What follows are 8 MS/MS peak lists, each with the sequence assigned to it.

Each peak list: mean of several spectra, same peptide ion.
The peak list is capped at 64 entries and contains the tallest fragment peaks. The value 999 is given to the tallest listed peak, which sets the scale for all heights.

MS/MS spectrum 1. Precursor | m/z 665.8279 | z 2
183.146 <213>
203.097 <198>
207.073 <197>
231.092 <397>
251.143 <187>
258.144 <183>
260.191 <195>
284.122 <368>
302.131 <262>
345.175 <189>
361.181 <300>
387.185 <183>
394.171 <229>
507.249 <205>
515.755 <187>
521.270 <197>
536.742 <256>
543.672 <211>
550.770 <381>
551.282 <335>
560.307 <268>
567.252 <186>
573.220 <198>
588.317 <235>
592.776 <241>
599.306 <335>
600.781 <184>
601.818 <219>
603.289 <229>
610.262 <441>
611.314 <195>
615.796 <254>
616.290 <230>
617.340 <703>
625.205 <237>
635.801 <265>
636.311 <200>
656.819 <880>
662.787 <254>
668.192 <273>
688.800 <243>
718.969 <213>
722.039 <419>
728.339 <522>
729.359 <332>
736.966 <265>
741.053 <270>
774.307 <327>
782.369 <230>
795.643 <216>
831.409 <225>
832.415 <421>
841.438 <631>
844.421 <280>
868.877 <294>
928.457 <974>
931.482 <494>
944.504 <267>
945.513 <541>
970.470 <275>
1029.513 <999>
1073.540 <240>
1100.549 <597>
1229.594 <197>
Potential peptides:
1) TEATSLEHVTDK, 99%
Theoretical neutral mass: 1329.6412 Da | Backbone bonds with an ion: 8 of 11 | Residues the ladder does not order: H8-D11
Labelled peaks:
183.146 <213> (?)
203.097 <198> (a2)
207.073 <197> (?)
231.092 <397> (b2)
251.143 <187> (?)
258.144 <183> (?)
260.191 <195> (?)
284.122 <368> (b3-H2O)
302.131 <262> (b3)
345.175 <189> (y3-H2O)
361.181 <300> (?)
387.185 <183> (?)
394.171 <229> (?)
507.249 <205> (?)
515.755 <187> (?)
521.270 <197> (?)
536.742 <256> (?)
543.672 <211> (?)
550.770 <381> (y10²⁺)
551.282 <335> (?)
560.307 <268> (?)
567.252 <186> (?)
573.220 <198> (?)
588.317 <235> (?)
592.776 <241> (b11²⁺)
599.306 <335> (y5)
600.781 <184> (?)
601.818 <219> (?)
603.289 <229> (b6)
610.262 <441> (?)
611.314 <195> (?)
615.796 <254> (?)
616.290 <230> (?)
617.340 <703> (?)
625.205 <237> (?)
635.801 <265> (?)
636.311 <200> (?)
656.819 <880> (precursor-H2O²⁺)
662.787 <254> (?)
668.192 <273> (?)
688.800 <243> (?)
718.969 <213> (?)
722.039 <419> (?)
728.339 <522> (y6)
729.359 <332> (?)
736.966 <265> (?)
741.053 <270> (?)
774.307 <327> (?)
782.369 <230> (?)
795.643 <216> (?)
831.409 <225> (?)
832.415 <421> (?)
841.438 <631> (y7)
844.421 <280> (?)
868.877 <294> (?)
928.457 <974> (y8)
931.482 <494> (?)
944.504 <267> (?)
945.513 <541> (?)
970.470 <275> (?)
1029.513 <999> (y9)
1073.540 <240> (?)
1100.549 <597> (y10)
1229.594 <197> (y11)

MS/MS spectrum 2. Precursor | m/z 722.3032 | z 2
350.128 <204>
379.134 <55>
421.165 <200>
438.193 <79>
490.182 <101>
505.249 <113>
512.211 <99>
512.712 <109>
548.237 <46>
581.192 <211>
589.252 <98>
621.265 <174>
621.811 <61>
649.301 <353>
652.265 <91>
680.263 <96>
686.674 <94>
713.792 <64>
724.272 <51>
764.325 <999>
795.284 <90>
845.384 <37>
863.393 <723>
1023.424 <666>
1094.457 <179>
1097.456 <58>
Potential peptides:
1) SDFAC(cam)VDGSC(cam)AVR, 99%
Theoretical neutral mass: 1442.5918 Da | Backbone bonds with an ion: 7 of 12 | Residues the ladder does not order: S1-D2, G8-S9, C10-R13
Labelled peaks:
350.128 <204> (b3)
379.134 <55> (internal FAC(cam))
421.165 <200> (b4)
438.193 <79> (?)
490.182 <101> (?)
505.249 <113> (y4)
512.211 <99> (y9²⁺)
512.712 <109> (y9²⁺+i)
548.237 <46> (?)
581.192 <211> (b5)
589.252 <98> (?)
621.265 <174> (y11²⁺)
621.811 <61> (?)
649.301 <353> (y6)
652.265 <91> (a6)
680.263 <96> (b6)
686.674 <94> (?)
713.792 <64> (?)
724.272 <51> (?)
764.325 <999> (y7)
795.284 <90> (b7)
845.384 <37> (y8-H2O)
863.393 <723> (y8)
1023.424 <666> (y9)
1094.457 <179> (y10)
1097.456 <58> (?)

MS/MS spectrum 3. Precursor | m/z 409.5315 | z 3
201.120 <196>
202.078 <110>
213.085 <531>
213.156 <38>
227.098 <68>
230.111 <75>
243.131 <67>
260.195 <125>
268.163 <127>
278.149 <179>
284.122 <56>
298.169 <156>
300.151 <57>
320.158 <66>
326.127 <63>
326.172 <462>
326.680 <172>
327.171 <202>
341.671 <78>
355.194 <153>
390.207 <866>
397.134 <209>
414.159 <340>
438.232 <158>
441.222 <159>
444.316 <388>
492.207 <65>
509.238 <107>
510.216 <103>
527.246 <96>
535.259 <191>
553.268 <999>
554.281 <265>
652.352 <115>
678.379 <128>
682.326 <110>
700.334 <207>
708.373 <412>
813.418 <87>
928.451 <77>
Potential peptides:
1) SNPDIFYTNR, 99%
Theoretical neutral mass: 1225.5728 Da | Backbone bonds with an ion: 6 of 9 | Residues the ladder does not order: S1-N2, T8-R10
Labelled peaks:
201.120 <196> (?)
202.078 <110> (b2)
213.085 <531> (internal PD)
213.156 <38> (?)
227.098 <68> (?)
230.111 <75> (?)
243.131 <67> (?)
260.195 <125> (?)
268.163 <127> (?)
278.149 <179> (?)
284.122 <56> (?)
298.169 <156> (?)
300.151 <57> (?)
320.158 <66> (?)
326.127 <63> (?)
326.172 <462> (internal PDI)
326.680 <172> (?)
327.171 <202> (internal PDI+i)
341.671 <78> (y5-H2O²⁺)
355.194 <153> (?)
390.207 <866> (y3)
397.134 <209> (b4-NH3)
414.159 <340> (b4)
438.232 <158> (?)
441.222 <159> (?)
444.316 <388> (?)
492.207 <65> (?)
509.238 <107> (b5-H2O)
510.216 <103> (b5-NH3)
527.246 <96> (b5)
535.259 <191> (y4-H2O)
553.268 <999> (y4)
554.281 <265> (y4+i)
652.352 <115> (?)
678.379 <128> (?)
682.326 <110> (y5-H2O)
700.334 <207> (y5)
708.373 <412> (?)
813.418 <87> (y6)
928.451 <77> (y7)

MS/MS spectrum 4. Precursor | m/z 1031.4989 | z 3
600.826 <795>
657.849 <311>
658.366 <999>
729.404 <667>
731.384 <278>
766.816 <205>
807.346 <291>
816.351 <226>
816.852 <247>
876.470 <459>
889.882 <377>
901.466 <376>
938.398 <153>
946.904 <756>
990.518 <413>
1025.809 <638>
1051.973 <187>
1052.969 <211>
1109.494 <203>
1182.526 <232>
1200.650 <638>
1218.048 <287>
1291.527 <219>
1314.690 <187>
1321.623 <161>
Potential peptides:
1) SYSLPPHEC(cam)GYPGSVFNPLNFAPTLEAK, 90%
Theoretical neutral mass: 3091.4750 Da | Backbone bonds with an ion: 10 of 27 | Residues the ladder does not order: S1-L4, P5-Y11, P12-S14, P18-L19, P23-K28
Labelled peaks:
600.826 <795> (y11²⁺)
657.849 <311> (y12²⁺)
658.366 <999> (y6)
729.404 <667> (y7)
731.384 <278> (y13²⁺)
766.816 <205> (b14²⁺)
807.346 <291> (b15-H2O²⁺)
816.351 <226> (b15²⁺)
816.852 <247> (b15²⁺+i)
876.470 <459> (y8)
889.882 <377> (b16²⁺)
901.466 <376> (y17²⁺)
938.398 <153> (b17-NH3²⁺)
946.904 <756> (b17²⁺)
990.518 <413> (y9)
1025.809 <638> (precursor-NH3³⁺)
1051.973 <187> (b19²⁺)
1052.969 <211> (?)
1109.494 <203> (?)
1182.526 <232> (b21²⁺)
1200.650 <638> (y11)
1218.048 <287> (b22²⁺)
1291.527 <219> (b11)
1314.690 <187> (y12)
1321.623 <161> (y24²⁺)

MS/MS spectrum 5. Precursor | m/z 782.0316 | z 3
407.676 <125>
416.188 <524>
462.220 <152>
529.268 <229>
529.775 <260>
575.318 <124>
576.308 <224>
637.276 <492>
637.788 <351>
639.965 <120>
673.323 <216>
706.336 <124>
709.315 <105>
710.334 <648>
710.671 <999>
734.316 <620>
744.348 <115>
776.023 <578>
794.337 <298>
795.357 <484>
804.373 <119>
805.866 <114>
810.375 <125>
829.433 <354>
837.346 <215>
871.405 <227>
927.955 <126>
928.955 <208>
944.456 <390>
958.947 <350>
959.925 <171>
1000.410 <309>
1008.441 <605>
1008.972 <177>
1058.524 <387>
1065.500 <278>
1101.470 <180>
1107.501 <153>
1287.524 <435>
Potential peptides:
1) SC(cam)KPFNPLLGETYEADYPDK, 90%
Theoretical neutral mass: 2343.0729 Da | Backbone bonds with an ion: 8 of 19 | Residues the ladder does not order: S1-N6, G10-E11, E14-A15, D16-K20
Labelled peaks:
407.676 <125> (b7-NH3²⁺)
416.188 <524> (b7²⁺)
462.220 <152> (?)
529.268 <229> (b9²⁺)
529.775 <260> (b9²⁺+i)
575.318 <124> (?)
576.308 <224> (?)
637.276 <492> (y5)
637.788 <351> (?)
639.965 <120> (?)
673.323 <216> (?)
706.336 <124> (?)
709.315 <105> (?)
710.334 <648> (?)
710.671 <999> (?)
734.316 <620> (b6)
744.348 <115> (?)
776.023 <578> (precursor-H2O³⁺)
794.337 <298> (?)
795.357 <484> (?)
804.373 <119> (?)
805.866 <114> (y14²⁺)
810.375 <125> (b14-NH3²⁺)
829.433 <354> (?)
837.346 <215> (y7)
871.405 <227> (?)
927.955 <126> (?)
928.955 <208> (?)
944.456 <390> (b8)
958.947 <350> (?)
959.925 <171> (?)
1000.410 <309> (y8)
1008.441 <605> (?)
1008.972 <177> (?)
1058.524 <387> (?)
1065.500 <278> (?)
1101.470 <180> (y9)
1107.501 <153> (?)
1287.524 <435> (y11)

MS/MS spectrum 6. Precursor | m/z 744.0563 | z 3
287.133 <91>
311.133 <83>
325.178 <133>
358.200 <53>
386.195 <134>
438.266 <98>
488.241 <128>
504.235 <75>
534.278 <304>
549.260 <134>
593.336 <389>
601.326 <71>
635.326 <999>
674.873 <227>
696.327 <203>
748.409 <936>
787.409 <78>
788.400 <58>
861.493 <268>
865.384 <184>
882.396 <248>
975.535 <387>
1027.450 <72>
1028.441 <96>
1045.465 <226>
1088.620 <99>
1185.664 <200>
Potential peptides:
1) TANVYFWYPLNIITGGTTAK, 99%
Theoretical neutral mass: 2229.1470 Da | Backbone bonds with an ion: 12 of 19 | Residues the ladder does not order: T1-N3, G15-K20
Labelled peaks:
287.133 <91> (b3)
311.133 <83> (internal YF)
325.178 <133> (internal PLN)
358.200 <53> (a4)
386.195 <134> (b4)
438.266 <98> (internal PLNI)
488.241 <128> (internal YPLN)
504.235 <75> (?)
534.278 <304> (y6)
549.260 <134> (b5)
593.336 <389> (y12²⁺)
601.326 <71> (?)
635.326 <999> (y7)
674.873 <227> (y13²⁺)
696.327 <203> (b6)
748.409 <936> (y8)
787.409 <78> (?)
788.400 <58> (?)
861.493 <268> (y9)
865.384 <184> (b7-NH3)
882.396 <248> (b7)
975.535 <387> (y10)
1027.450 <72> (b8-H2O)
1028.441 <96> (b8-NH3)
1045.465 <226> (b8)
1088.620 <99> (y11)
1185.664 <200> (y12)

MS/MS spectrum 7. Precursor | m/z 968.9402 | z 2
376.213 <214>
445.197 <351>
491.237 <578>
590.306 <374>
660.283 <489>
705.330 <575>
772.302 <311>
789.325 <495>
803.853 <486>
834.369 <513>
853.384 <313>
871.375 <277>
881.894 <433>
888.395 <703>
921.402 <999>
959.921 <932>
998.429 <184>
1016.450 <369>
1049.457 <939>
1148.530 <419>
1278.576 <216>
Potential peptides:
1) SSGVNSQEVQSEDVDTQK, 99%
Theoretical neutral mass: 1935.8658 Da | Backbone bonds with an ion: 13 of 17 | Residues the ladder does not order: S6-Q7, T16-K18
Labelled peaks:
376.213 <214> (y3)
445.197 <351> (b5)
491.237 <578> (y4)
590.306 <374> (y5)
660.283 <489> (b7)
705.330 <575> (y6)
772.302 <311> (b8-NH3)
789.325 <495> (b8)
803.853 <486> (y14²⁺)
834.369 <513> (y7)
853.384 <313> (y15²⁺)
871.375 <277> (?)
881.894 <433> (y16²⁺)
888.395 <703> (b9)
921.402 <999> (y8)
959.921 <932> (precursor-H2O²⁺)
998.429 <184> (b10-H2O)
1016.450 <369> (b10)
1049.457 <939> (y9)
1148.530 <419> (y10)
1278.576 <216> (?)

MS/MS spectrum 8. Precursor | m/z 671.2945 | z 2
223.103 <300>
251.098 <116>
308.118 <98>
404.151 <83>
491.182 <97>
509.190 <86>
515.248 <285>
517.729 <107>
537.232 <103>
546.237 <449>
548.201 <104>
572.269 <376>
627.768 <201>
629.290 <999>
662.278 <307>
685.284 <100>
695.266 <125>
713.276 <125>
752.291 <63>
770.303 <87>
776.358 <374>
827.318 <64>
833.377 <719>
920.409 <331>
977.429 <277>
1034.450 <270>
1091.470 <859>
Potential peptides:
1) SYGGGSGFGGPGGER, 99%
Theoretical neutral mass: 1340.5745 Da | Backbone bonds with an ion: 10 of 14 | Residues the ladder does not order: P11-R15
Labelled peaks:
223.103 <300> (a2)
251.098 <116> (b2)
308.118 <98> (b3)
404.151 <83> (b5-H2O)
491.182 <97> (b6-H2O)
509.190 <86> (b6)
515.248 <285> (y5)
517.729 <107> (y12²⁺)
537.232 <103> (y13-H2O²⁺)
546.237 <449> (y13²⁺)
548.201 <104> (b7-H2O)
572.269 <376> (y6)
627.768 <201> (y14²⁺)
629.290 <999> (y7)
662.278 <307> (precursor-H2O²⁺)
685.284 <100> (a8)
695.266 <125> (b8-H2O)
713.276 <125> (b8)
752.291 <63> (b9-H2O)
770.303 <87> (b9)
776.358 <374> (y8)
827.318 <64> (b10)
833.377 <719> (y9)
920.409 <331> (y10)
977.429 <277> (y11)
1034.450 <270> (y12)
1091.470 <859> (y13)

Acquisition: Sample species: Zea mays. Fragment ions were generated by CID.